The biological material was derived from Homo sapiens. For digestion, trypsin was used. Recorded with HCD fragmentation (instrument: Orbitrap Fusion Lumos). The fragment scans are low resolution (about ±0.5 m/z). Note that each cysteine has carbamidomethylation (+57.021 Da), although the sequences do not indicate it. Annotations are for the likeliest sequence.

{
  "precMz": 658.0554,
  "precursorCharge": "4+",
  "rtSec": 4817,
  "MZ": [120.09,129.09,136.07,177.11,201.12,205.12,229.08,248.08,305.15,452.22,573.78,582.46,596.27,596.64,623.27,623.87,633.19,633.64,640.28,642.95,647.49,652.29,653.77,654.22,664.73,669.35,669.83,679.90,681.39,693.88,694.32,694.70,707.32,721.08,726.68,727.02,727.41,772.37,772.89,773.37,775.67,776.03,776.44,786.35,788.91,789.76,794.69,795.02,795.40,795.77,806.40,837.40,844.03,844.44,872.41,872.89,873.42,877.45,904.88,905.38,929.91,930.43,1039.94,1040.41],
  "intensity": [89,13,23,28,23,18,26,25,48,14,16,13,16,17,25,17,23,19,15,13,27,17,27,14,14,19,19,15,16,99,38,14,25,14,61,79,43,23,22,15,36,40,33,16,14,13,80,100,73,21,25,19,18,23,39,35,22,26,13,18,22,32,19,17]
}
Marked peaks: y6 (707.32), y7 +V (806.40), y8 +A (877.45), y14(2+) (786.35), y18(2+) (1039.94), y18(3+) (693.88), y19(3+) +V (727.02), y20(3+) +F (776.03), y21(3+) +G (795.02), y22(3+) +F (844.03), b2 +[+43.0058]-GF (248.08), b3 +G (305.15), b4 +F (452.22), b8 (930.43), y1-H2O (129.09), imm F (120.09), imm Y (136.07)
Sequences that fit:
- [+43.0058]-GFGFVSYEKHEDANKAVEEMNGK, likely
Neutral mass: 2628.192 Da